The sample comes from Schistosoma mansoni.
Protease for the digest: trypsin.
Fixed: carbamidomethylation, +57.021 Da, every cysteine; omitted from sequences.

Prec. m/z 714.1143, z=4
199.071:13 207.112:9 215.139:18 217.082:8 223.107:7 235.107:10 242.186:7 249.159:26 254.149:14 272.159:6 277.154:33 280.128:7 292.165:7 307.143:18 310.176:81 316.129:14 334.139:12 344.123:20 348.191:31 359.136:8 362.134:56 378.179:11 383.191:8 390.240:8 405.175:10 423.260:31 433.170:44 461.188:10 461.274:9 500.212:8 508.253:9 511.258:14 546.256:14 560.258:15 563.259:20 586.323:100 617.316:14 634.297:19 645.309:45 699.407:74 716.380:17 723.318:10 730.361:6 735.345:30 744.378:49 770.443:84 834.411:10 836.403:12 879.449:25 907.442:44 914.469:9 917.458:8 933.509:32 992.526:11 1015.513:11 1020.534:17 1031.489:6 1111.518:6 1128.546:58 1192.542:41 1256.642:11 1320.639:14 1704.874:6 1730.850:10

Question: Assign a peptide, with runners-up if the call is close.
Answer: ALADHHVYLEGTLLKPNM(ox)VTAGQACK
Reliability: 0.99

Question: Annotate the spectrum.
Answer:
* 254.149 = int GTL-H2O
* 272.159 = int GTL
* 307.143 = y2
* 359.136 = int PNM(ox)
* 378.179 = y3
* 461.188 = int ADHH
* 508.253 = b5
* 563.259 = y5
* 617.316 = a6
* 634.297 = y6
* 645.309 = b6
* 716.380 = a7
* 735.345 = y7
* 744.378 = b7
* 834.411 = y8
* 879.449 = a8
* 907.442 = b8
* 917.458 = y17++
* 992.526 = a9
* 1020.534 = b9
* 1031.489 = y10-CH4SO
* 1128.546 = y11-CH4SO
* 1192.542 = y11
* 1256.642 = y12-CH4SO
* 1320.639 = y12
* 1704.874 = y16